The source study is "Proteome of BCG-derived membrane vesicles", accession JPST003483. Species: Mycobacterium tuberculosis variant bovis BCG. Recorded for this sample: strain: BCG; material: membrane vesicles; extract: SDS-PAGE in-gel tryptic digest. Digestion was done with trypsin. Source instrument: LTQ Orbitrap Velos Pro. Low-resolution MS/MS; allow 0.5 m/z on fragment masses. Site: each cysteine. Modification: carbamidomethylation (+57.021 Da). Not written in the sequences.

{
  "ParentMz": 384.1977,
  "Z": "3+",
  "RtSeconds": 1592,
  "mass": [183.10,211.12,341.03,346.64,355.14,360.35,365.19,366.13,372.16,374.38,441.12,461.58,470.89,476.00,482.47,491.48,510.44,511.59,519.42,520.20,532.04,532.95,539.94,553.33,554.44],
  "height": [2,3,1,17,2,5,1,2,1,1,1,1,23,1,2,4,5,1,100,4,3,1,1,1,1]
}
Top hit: LPSMYHQFK, high, 90%
Modifications: none
Precursor error: +6.2 ppm
Explained intensity: 80%
Bond coverage: 2 of 8
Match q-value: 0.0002
Observed mass: 1149.571 Da
Residues the ladder does not order: S3-K9
Marked peaks:
| m/z | ion |
|---|---|
| 211.12 | b2 |
| 346.64 | y8(3+) |
| 470.89 | y7(2+) |
| 510.44 | y8-H2O(2+) |
| 519.42 | y8(2+) |